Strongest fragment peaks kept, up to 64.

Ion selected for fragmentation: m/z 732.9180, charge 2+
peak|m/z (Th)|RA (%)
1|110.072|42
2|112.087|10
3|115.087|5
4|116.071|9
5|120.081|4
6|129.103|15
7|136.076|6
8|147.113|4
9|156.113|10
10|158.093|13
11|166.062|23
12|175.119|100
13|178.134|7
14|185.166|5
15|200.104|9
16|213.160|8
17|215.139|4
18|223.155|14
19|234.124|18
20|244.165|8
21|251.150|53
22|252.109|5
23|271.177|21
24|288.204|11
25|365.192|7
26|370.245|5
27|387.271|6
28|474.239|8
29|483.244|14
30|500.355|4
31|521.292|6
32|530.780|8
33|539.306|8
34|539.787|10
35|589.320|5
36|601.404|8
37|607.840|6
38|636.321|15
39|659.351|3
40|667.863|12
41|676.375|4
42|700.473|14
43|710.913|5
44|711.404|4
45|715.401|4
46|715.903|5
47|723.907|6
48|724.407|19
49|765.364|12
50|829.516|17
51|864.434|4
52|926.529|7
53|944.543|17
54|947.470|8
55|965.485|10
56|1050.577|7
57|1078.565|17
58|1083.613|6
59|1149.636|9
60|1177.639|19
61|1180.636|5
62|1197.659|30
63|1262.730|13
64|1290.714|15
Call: LHNRDEVTLVLR (confidence 99%)
Modifications: none | Calculated monoisotopic mass: 1463.8209 Da | Cleavages seen: 11 of 11 | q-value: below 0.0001 | Taxon: Bordetella bronchiseptica
What each peak is:
- 110.07: immonium H
- 112.09: immonium R-NH3
- 158.09: y1-NH3
- 175.12: y1
- 185.17: internal LV-CO
- 213.16: internal LV
- 215.14: internal TL
- 223.16: a2
- 251.15: b2
- 252.11: internal HN
- 271.18: y2-NH3
- 288.20: y2
- 365.19: b3
- 370.25: y3-NH3
- 387.27: y3
- 474.24: b8-H2O++
- 483.24: b8++
- 500.36: y4
- 521.29: b4
- 530.78: b9-H2O++
- 539.79: b9++
- 589.32: b10++
- 601.40: y5
- 636.32: b5
- 667.86: y11-NH3++
- 676.38: y11++
- 700.47: y6
- 723.91: parent-H2O++
- 724.41: parent-NH3++
- 765.36: b6
- 829.52: y7
- 864.43: b7
- 926.53: y8-H2O
- 944.54: y8
- 947.47: b8-H2O
- 965.49: b8
- 1078.57: b9
- 1083.61: y9-NH3
- 1149.64: a10
- 1177.64: b10
- 1197.66: y10-NH3
- 1262.73: a11
- 1290.71: b11

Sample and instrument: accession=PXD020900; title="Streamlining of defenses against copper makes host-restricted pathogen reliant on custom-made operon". Organism: Bordetella bronchiseptica. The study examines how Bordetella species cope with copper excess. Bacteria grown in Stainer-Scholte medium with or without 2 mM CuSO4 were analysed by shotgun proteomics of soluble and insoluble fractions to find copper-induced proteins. Recorded for this sample: material: cells; medium: Stainer-Scholte medium. Protease used: trypsin. Mass spectrometer: Q Exactive.